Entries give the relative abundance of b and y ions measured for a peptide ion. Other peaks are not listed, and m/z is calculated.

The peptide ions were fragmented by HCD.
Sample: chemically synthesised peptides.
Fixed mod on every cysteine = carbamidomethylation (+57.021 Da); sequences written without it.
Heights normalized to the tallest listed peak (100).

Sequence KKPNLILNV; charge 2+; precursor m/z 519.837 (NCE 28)
1. 118.086[17%] "y1"
2. 232.129[93%] "y2"
3. 257.197[28%] "b2"
4. 291.192[2%] "b5²⁺"
5. 345.213[27%] "y3"
6. 347.734[15%] "b6²⁺"
7. 404.276[14%] "b7²⁺"
8. 458.297[3%] "y4"
9. 461.298[44%] "b8²⁺"
10. 468.293[4%] "b4"
11. 581.377[29%] "b5"
12. 694.461[87%] "b6"
13. 782.477[25%] "y7"
14. 807.545[100%] "b7"
15. 910.572[6%] "y8"
16. 921.588[32%] "b8"

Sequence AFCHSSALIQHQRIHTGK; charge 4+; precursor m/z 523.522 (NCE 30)
1. 147.113[10%] "y1"
2. 204.134[4%] "y2"
3. 219.113[12%] "b2"
4. 305.182[8%] "y3"
5. 406.567[9%] "y10³⁺"
6. 420.246[5%] "y7²⁺"
7. 437.697[4%] "b8²⁺"
8. 442.241[3%] "y4"
9. 444.262[8%] "y11³⁺"
10. 488.775[34%] "y8²⁺"
11. 512.921[2%] "b13³⁺"
12. 552.805[40%] "y9²⁺"
13. 571.648[35%] "y15³⁺"
14. 609.347[51%] "y10²⁺"
15. 624.992[100%] "y16³⁺"
16. 665.889[20%] "y11²⁺"
17. 674.015[60%] "y17³⁺"
18. 690.266[3%] "b6"
19. 701.407[14%] "y12²⁺"
20. 744.923[4%] "y13²⁺"
21. 761.304[25%] "b7"
22. 788.439[35%] "y14²⁺"
23. 839.485[3%] "y7"
24. 856.969[11%] "y15²⁺"
25. 874.388[21%] "b8"
26. 987.472[4%] "b9"

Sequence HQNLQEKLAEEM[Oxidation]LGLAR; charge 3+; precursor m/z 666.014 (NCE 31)
1. 175.119[25%] "y1"
2. 246.156[15%] "y2"
3. 266.125[68%] "b2"
4. 380.168[9%] "b3"
5. 416.262[55%] "y4"
6. 439.728[6%] "b7²⁺"
7. 493.252[41%] "b4"
8. 496.270[67%] "b8²⁺"
9. 529.346[34%] "y5"
10. 531.788[22%] "b9²⁺"
11. 596.309[9%] "b10²⁺"
12. 621.310[64%] "b5"
13. 676.381[33%] "y6"
14. 688.366[6%] "y12²⁺"
15. 750.353[83%] "b6"
16. 805.424[46%] "y7"
17. 865.959[34%] "y15²⁺"
18. 878.448[40%] "b7"
19. 929.988[29%] "y16²⁺"
20. 934.466[64%] "y8"
21. 1005.503[100%] "y9"
22. 1118.587[49%] "y10"

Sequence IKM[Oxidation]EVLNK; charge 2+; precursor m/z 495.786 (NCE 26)
1. 147.113[16%] "y1"
2. 242.186[34%] "b2"
3. 261.156[21%] "y2"
4. 374.240[14%] "y3"
5. 375.197[2%] "y6²⁺"
6. 389.222[7%] "b3"
7. 439.244[78%] "y7²⁺"
8. 473.308[7%] "y4"
9. 518.264[4%] "b4"
10. 602.351[21%] "y5"
11. 617.333[12%] "b5"
12. 730.417[14%] "b6"
13. 749.386[100%] "y6"
14. 844.460[9%] "b7"
15. 877.481[12%] "y7"

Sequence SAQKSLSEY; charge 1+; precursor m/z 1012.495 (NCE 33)
1. 159.076[37%] "b2"
2. 182.081[2%] "y1"
3. 287.135[67%] "b3"
4. 398.156[4%] "y3"
5. 415.230[41%] "b4"
6. 502.262[100%] "b5"
7. 615.346[57%] "b6"
8. 702.378[27%] "b7"
9. 726.367[61%] "y6"
10. 831.421[23%] "b8"
11. 854.425[11%] "y7"

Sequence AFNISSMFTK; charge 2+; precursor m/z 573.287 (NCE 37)
1. 147.113[59%] "y1"
2. 219.113[80%] "b2"
3. 248.160[99%] "y2"
4. 333.156[39%] "b3"
5. 395.229[65%] "y3"
6. 526.269[29%] "y4"
7. 613.301[53%] "y5"
8. 700.333[100%] "y6"
9. 813.417[29%] "y7"
10. 927.460[55%] "y8"

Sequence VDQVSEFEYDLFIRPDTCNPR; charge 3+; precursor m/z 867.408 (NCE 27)
1. 215.103[6%] "b2"
2. 343.161[37%] "b3"
3. 442.230[6%] "b4"
4. 508.241[2%] "y8²⁺"
5. 564.783[2%] "y9²⁺"
6. 638.317[5%] "y10²⁺"
7. 647.293[7%] "y5"
8. 658.304[1%] "b6"
9. 694.859[14%] "y11²⁺"
10. 752.372[4%] "y12²⁺"
11. 833.904[16%] "y13²⁺"
12. 859.373[4%] "y7"
13. 898.425[17%] "y14²⁺"
14. 971.959[35%] "y15²⁺"
15. 1027.989[2%] "b17²⁺"
16. 1036.481[20%] "y16²⁺"
17. 1079.997[100%] "y17²⁺"
18. 1129.531[31%] "y18²⁺"
19. 1193.560[4%] "y19²⁺"
20. 1251.074[4%] "y20²⁺"

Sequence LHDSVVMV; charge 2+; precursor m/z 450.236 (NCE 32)
1. 118.086[72%] "y1"
2. 249.127[54%] "y2"
3. 251.150[47%] "b2"
4. 366.177[28%] "b3"
5. 453.209[39%] "b4"
6. 552.278[100%] "b5"
7. 651.346[89%] "b6"
8. 782.387[12%] "b7"

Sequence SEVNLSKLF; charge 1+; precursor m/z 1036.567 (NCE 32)
1. 217.082[95%] "b2"
2. 316.150[60%] "b3"
3. 407.265[49%] "y3"
4. 430.193[100%] "b4"
5. 494.297[50%] "y4"
6. 543.277[80%] "b5"
7. 630.309[41%] "b6"
8. 871.488[94%] "b8"

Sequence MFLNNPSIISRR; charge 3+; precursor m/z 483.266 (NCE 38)
1. 175.119[47%] "y1"
2. 279.116[19%] "b2"
3. 322.714[1%] "y5²⁺"
4. 366.230[3%] "y6²⁺"
5. 392.200[1%] "b3"
6. 414.756[64%] "y7²⁺"
7. 418.252[6%] "y3"
8. 471.778[27%] "y8²⁺"
9. 528.799[61%] "y9²⁺"
10. 531.336[12%] "y4"
11. 585.341[100%] "y10²⁺"
12. 644.420[6%] "y5"
13. 658.875[56%] "y11²⁺"
14. 731.452[5%] "y6"
15. 828.505[18%] "y7"
16. 942.548[3%] "y8"
17. 1056.591[3%] "y9"

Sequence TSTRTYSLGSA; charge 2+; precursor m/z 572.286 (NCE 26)
1. 177.087[72%] "y2"
2. 189.087[13%] "b2"
3. 234.108[45%] "y3"
4. 290.135[5%] "b3"
5. 347.193[14%] "y4"
6. 399.193[8%] "b7²⁺"
7. 434.225[8%] "y5"
8. 446.236[10%] "b4"
9. 455.735[8%] "b8²⁺"
10. 484.246[26%] "b9²⁺"
11. 527.762[27%] "b10²⁺"
12. 547.283[6%] "b5"
13. 710.347[22%] "b6"
14. 797.379[43%] "b7"
15. 910.463[100%] "b8"
16. 955.484[11%] "y9"
17. 967.484[86%] "b9"
18. 1054.516[6%] "b10"

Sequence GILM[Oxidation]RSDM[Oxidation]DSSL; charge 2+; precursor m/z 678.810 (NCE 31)
1. 132.102[45%] "y1"
2. 171.113[36%] "b2"
3. 219.134[100%] "y2"
4. 284.197[24%] "b3"
5. 431.232[8%] "b4"
6. 468.717[8%] "b8²⁺"
7. 526.231[39%] "b9²⁺"
8. 569.747[26%] "b10²⁺"
9. 587.333[21%] "b5"
10. 674.365[13%] "b6"
11. 789.392[26%] "b7"
12. 926.388[11%] "y8"
13. 936.428[29%] "b8"
14. 1051.455[43%] "b9"
15. 1073.424[14%] "y9"
16. 1138.487[39%] "b10"
17. 1186.508[15%] "y10"
18. 1225.519[16%] "b11"

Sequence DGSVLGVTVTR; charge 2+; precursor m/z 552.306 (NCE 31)
1. 173.056[5%] "b2"
2. 175.119[3%] "y1"
3. 260.088[23%] "b3"
4. 276.167[3%] "y2"
5. 359.156[9%] "b4"
6. 375.235[3%] "y3"
7. 472.240[2%] "b5"
8. 476.283[18%] "y4"
9. 575.351[10%] "y5"
10. 632.373[100%] "y6"
11. 745.457[73%] "y7"
12. 844.525[10%] "y8"
13. 931.557[1%] "y9"